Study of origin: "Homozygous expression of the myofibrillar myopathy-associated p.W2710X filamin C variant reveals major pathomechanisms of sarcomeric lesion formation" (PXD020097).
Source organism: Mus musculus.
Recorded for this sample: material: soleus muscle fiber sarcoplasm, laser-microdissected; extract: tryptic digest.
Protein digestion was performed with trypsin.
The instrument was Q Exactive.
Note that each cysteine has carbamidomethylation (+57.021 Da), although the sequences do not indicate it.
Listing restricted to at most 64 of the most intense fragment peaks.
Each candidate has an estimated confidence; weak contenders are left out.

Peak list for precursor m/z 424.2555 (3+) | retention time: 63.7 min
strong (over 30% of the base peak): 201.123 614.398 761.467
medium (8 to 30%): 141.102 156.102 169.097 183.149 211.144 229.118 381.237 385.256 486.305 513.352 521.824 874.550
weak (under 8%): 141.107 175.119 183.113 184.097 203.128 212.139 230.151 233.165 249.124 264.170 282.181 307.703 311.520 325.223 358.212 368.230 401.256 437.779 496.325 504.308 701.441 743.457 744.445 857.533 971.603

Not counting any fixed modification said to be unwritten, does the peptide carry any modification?
No, none to report.

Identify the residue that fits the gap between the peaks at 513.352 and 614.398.
With a residue mass of 101.048, threonine (T) matches the gap of 101.046.

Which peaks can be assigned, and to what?
mz,ion
175.119,y1
385.256,y3
513.352,y4
614.398,y5
307.703,y5²⁺
761.467,y6
381.237,y6²⁺
874.550,y7
437.779,y7²⁺
971.603,y8
486.305,y8²⁺
521.824,y9²⁺
229.118,b2
368.230,y3-NH3
496.325,y4-NH3
743.457,y6-H2O
744.445,y6-NH3
201.123,a2
141.102,int(AP-CO)
169.097,int(AP)
183.149,int(PL-CO)
211.144,int(PL)
212.139,int(TK-H2O)
230.151,int(TK)
249.124,int(FT)
282.181,int(IAP)
358.212,int(PLF)

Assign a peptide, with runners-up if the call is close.
DIAPLFTKPLR, probability 0.99